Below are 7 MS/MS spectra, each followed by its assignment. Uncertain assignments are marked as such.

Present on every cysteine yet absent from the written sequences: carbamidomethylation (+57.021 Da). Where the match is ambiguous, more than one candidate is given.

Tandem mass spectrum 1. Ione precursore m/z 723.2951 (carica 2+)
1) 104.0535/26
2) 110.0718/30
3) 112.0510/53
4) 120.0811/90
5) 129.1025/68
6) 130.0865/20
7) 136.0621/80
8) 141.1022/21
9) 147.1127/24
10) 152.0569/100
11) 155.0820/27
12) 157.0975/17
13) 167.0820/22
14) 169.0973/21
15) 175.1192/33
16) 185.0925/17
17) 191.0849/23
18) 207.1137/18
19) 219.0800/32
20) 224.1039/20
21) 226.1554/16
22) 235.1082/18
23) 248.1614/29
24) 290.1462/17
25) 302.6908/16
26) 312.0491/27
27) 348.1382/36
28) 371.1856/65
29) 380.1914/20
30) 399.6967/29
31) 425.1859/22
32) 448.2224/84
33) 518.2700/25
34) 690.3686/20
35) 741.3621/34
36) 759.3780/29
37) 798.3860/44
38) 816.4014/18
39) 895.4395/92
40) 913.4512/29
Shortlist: unassigned

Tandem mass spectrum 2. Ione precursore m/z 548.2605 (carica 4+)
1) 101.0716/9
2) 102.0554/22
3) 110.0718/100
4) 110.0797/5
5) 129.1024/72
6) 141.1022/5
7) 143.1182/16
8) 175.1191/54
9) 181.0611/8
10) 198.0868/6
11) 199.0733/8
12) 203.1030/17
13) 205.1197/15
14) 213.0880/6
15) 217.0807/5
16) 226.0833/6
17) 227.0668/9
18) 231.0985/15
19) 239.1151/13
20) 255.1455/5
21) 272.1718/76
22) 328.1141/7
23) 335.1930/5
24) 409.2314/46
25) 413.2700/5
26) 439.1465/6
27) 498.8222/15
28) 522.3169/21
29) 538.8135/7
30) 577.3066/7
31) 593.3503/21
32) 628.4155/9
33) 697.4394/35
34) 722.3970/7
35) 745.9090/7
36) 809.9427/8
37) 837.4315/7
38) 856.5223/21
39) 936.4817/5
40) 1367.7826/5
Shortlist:
* QDTEETVRKS(ph)VDEALHPR [possible, 50%]
* QDTEET(ph)VRKSVDEALHPR [possible, 45%]
The fragments leave the site open.
Labelled peaks (top candidate):
101.0716 → a1
102.0554 → immonium E
110.0718 → immonium H
175.1191 → y1
199.0733 → internal DT-H2O
203.1030 → internal TE-CO
205.1197 → y3++
213.0880 → internal TE-H2O
217.0807 → internal DT
226.0833 → b2-H2O
227.0668 → b2-NH3
231.0985 → internal TE
255.1455 → y2-NH3
272.1718 → y2
328.1141 → b3-NH3
409.2314 → y3
522.3169 → y4
593.3503 → y5
722.3970 → y6
809.9427 → y14-H3PO4++
837.4315 → y7
936.4817 → y8

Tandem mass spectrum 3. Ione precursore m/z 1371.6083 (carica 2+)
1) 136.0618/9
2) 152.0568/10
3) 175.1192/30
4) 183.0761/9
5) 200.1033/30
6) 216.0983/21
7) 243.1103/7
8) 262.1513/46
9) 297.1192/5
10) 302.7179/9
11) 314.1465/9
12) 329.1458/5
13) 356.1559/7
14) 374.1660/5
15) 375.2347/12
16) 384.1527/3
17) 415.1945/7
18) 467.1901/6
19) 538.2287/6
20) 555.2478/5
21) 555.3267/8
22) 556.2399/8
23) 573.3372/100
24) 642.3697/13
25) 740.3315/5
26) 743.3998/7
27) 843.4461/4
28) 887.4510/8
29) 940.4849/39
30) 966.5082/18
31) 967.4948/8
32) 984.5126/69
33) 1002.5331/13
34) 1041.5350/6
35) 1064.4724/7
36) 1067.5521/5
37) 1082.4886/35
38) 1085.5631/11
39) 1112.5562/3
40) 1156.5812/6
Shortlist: no peptide assigned

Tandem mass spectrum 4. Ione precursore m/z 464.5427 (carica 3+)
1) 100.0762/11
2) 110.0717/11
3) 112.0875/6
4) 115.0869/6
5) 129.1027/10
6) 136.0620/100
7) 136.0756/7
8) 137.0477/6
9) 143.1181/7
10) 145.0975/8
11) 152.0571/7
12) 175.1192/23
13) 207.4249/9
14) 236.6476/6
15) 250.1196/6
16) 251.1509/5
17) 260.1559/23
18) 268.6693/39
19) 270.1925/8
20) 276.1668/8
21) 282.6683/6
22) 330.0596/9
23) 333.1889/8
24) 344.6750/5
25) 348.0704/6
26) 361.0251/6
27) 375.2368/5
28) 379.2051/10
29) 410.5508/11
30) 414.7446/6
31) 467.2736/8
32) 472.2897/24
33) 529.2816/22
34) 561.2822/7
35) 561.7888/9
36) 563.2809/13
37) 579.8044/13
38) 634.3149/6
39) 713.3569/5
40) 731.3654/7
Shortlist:
* ATNRYS(ph)M(ox)PVTR [probable, 95%]
PTMs: phosphorylation on S6 and oxidation on M7
Bonds covered: 4 of 10
Labelled peaks:
112.0875 → immonium R-NH3
136.0756 → immonium Y
145.0975 → a2
175.1192 → y1
236.6476 → y4++
276.1668 → y2
344.6750 → y6-H3PO4++
375.2368 → y3
472.2897 → y4
561.2822 → y9-H3PO4++
561.7888 → y9-H3PO4++ M+1

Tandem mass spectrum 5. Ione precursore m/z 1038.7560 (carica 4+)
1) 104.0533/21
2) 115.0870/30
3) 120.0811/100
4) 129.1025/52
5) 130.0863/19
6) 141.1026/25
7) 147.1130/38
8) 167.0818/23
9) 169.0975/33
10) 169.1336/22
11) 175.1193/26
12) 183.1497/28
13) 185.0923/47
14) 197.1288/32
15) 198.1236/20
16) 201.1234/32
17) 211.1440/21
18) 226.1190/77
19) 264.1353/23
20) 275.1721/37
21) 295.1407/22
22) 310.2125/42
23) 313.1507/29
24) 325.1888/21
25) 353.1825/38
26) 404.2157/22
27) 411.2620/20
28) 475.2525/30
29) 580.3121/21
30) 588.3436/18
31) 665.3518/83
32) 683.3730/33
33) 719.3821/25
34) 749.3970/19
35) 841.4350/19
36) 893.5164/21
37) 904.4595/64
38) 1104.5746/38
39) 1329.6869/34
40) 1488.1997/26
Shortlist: unknown

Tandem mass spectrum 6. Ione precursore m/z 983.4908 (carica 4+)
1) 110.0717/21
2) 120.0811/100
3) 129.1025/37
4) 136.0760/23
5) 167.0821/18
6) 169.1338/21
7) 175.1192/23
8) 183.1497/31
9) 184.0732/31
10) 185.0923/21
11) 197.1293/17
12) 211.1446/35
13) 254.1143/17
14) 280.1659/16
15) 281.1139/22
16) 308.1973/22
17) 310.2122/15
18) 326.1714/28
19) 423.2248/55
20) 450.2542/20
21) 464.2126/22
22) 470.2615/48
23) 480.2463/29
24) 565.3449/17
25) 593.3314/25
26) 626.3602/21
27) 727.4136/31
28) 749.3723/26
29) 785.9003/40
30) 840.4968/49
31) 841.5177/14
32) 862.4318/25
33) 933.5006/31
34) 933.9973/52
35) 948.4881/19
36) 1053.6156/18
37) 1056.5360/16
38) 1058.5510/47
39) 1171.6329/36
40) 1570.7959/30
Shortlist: not identified

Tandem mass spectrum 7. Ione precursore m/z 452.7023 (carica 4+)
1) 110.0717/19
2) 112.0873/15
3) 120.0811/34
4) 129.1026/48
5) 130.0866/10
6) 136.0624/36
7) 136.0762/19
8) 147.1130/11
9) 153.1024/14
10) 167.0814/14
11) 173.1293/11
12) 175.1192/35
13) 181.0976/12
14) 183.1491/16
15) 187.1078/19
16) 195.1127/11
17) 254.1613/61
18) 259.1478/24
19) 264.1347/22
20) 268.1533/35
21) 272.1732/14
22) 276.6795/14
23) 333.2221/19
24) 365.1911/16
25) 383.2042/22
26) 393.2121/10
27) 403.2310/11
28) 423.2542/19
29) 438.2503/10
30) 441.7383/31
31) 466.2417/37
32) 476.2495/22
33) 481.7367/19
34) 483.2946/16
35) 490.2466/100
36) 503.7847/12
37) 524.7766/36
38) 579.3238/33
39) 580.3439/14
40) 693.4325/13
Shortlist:
* RPET(ph)PPS(ph)PGYHRPR with an M+1 precursor [confident, 99%]
PTMs: phosphorylation on T4 and phosphorylation on S7
Bonds covered: 6 of 13
Labelled peaks:
110.0717 → immonium H
112.0873 → immonium R-NH3
136.0762 → immonium Y
175.1192 → y1
254.1613 → b2
272.1732 → y2
365.1911 → b3-H2O
383.2042 → b3
393.2121 → y6++
441.7383 → y7++
466.2417 → b4-H3PO4
476.2495 → y8-H3PO4++
524.7766 → y9-H3PO4++

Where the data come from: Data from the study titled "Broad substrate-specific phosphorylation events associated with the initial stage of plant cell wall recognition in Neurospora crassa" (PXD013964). The biological source of the sample is Neurospora crassa. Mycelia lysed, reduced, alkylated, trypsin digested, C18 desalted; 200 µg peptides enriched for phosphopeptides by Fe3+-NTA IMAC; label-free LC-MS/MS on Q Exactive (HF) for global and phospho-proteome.